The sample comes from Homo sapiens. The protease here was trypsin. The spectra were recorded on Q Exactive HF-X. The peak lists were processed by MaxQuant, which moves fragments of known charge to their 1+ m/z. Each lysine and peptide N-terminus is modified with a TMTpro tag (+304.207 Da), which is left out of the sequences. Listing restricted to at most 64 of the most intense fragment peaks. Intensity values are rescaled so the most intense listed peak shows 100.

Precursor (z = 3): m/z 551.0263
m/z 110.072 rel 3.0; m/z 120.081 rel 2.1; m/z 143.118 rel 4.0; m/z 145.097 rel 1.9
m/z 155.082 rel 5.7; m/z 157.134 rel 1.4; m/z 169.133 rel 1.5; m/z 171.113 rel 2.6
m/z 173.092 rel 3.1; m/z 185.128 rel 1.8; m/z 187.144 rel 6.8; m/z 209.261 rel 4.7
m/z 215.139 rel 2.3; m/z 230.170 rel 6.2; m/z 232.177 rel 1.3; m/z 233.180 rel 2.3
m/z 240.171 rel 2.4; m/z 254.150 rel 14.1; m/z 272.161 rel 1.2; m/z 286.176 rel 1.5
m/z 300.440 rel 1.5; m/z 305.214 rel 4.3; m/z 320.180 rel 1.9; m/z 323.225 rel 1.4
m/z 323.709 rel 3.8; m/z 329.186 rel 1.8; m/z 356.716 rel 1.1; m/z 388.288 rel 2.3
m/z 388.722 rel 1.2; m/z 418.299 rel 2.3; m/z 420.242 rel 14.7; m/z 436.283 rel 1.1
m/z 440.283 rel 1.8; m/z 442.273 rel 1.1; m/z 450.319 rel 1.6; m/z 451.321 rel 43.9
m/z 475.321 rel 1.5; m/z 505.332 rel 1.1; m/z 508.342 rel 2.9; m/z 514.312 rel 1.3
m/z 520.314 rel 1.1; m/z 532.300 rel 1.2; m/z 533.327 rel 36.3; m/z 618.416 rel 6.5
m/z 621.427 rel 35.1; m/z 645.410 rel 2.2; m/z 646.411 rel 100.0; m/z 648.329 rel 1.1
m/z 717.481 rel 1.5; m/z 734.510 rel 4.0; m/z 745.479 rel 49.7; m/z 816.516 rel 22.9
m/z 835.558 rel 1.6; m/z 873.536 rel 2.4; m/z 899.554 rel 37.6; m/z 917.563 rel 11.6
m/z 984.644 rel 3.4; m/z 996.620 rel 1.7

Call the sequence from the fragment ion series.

For precursor m/z 551.0263 and charge 3+: neutral mass 1650.057 Da.

y ladder, read from the C-terminal end, beginning with water plus a proton (19.018):
y1 451.321: +432.303 = K(+304.21)
y3 621.427: +170.106 = a mass that would fit A + V, or G + L/I
y4 734.510: +113.083 = L/I
y5 835.558: +101.048 = T
Delta (MH+ - last y): 815.51 = an unresolved gap

With a proton (1.007) as the starting point, the b ladder from the N-terminus reads:
b1 420.242: +419.235 = D with the terminal +304.21
b2 533.327: +113.085 = L/I
b3 646.411: +113.084 = L/I
b4 745.479: +99.068 = V
b5 816.516: +71.037 = A
b6 917.563: +101.047 = T

These singly charged ions give only part of the sequence: DLLVATL{170.106}K. Any L could be I.

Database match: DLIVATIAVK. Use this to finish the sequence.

AV weighs 170.106, for the gap of 170.106.
Calculated mass 1650.058 Da; observed 1650.057 Da.

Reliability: 0.99
Assigned peaks:
* 143.118 = internal VA-CO
* 145.097 = internal AT-CO
* 155.082 = internal AT-H2O
* 157.134 = internal IA-CO
* 171.113 = internal VA
* 173.092 = internal AT
* 185.128 = internal IA
* 187.144 = internal TI-CO
* 215.139 = internal TI
* 254.150 = internal VAT-H2O
* 272.161 = internal VAT
* 286.176 = internal ATI
* 305.214 = intact tag
* 420.242 = b1+
* 451.321 = y1+
* 505.332 = a2+
* 533.327 = b2+
* 618.416 = a3+
* 621.427 = y3+
* 646.411 = b3+
* 717.481 = y4-NH3+
* 734.510 = y4+
* 745.479 = b4+
* 816.516 = b5+
* 835.558 = y5+
* 899.554 = b6-H2O+
* 917.563 = b6+